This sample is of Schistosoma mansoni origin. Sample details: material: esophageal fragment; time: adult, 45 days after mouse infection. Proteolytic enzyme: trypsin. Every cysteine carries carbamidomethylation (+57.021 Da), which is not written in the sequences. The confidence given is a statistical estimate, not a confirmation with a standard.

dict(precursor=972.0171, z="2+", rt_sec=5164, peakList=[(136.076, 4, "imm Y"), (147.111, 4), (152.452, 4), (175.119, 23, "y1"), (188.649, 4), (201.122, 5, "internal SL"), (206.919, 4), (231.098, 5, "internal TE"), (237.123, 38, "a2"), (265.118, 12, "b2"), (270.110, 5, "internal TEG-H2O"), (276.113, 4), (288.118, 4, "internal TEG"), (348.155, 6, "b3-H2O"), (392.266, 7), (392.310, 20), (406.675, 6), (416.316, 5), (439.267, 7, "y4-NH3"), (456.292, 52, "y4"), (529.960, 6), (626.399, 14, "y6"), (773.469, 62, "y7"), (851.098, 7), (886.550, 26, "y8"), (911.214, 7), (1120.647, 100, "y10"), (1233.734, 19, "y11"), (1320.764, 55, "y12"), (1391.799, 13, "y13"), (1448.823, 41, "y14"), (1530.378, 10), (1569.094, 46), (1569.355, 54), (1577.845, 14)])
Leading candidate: TYTEGASLFSIFGLPLAR, 99%
Modified residues: none
Intensity explained: 71%
Bond coverage: 11 of 17
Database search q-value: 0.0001
Observed mass: 1942.020 Da